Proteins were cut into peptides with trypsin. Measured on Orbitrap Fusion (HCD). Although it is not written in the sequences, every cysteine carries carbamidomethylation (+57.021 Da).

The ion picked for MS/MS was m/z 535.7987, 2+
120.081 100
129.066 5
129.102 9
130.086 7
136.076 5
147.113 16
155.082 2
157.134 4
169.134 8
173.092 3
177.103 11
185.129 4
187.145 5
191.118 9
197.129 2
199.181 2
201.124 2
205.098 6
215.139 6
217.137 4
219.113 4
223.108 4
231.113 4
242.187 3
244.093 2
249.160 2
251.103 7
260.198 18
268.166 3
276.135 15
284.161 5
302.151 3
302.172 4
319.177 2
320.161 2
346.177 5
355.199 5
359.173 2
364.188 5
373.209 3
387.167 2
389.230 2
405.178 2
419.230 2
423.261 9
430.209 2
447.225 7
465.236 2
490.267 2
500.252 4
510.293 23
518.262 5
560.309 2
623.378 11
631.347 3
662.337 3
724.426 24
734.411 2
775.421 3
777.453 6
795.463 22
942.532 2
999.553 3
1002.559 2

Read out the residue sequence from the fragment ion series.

Precursor: m/z 535.7987; charge: 2+; neutral mass: 1069.583 Da.

y series, C-terminal residue first, counted from water plus a proton (19.018):
y1 147.113: +128.095 = K
y2 260.198: +113.085 = L/I
y3 423.261: +163.063 = Y
y4 510.293: +87.032 = S
y5 623.378: +113.085 = L/I
y6 724.426: +101.048 = T
y7 795.463: +71.037 = A
y8 942.532: +147.069 = F
y9 999.553: +57.021 = G
Final y -> MH+: 71.04 = A

We read the b series from the N-terminus, starting from a proton (1.007):
b ion 129.066: +128.059 = tentatively Q, or A + G, order unknown
b ion 276.135: +147.069 = F

The peptide in the match is AGFATISYLK, at 1069.581 Da by calculation. The masses do not tell L from I, so that choice is not read from the ladders.

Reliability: secure
Identified fragments: imm. F at 120.081 | b(2) at 129.066 | y(1)-H2O at 129.102 | y(1)-NH3 at 130.086 | imm. Y at 136.076 | y(1) at 147.113 | int(AT-H2O) at 155.082 | int(AT) at 173.092 | int(GF-CO) at 177.103 | int(TI-CO) at 187.145 | int(FA-CO) at 191.118 | int(TI-H2O) at 197.129 | int(IS) at 201.124 | int(GF) at 205.098 | int(TI) at 215.139 | int(FA) at 219.113 | int(SY-CO) at 223.108 | y(2)-H2O at 242.187 | int(SY) at 251.103 | y(2) at 260.198 | b(3) at 276.135 | int(TIS-H2O) at 284.161 | int(FAT-H2O) at 302.151 | int(TIS) at 302.172 | int(FAT) at 320.161 | int(ISY-H2O) at 346.177 | int(ISY) at 364.188 | int(ATIS) at 373.209 | y(7)-H2O²⁺ at 389.230 | y(3) at 423.261 | b(5)-H2O at 430.209 | int(TISY) at 465.236 | y(4) at 510.293 | y(5) at 623.378 | y(6) at 724.426 | y(7)-H2O at 777.453 | y(7) at 795.463 | y(8) at 942.532 | y(9) at 999.553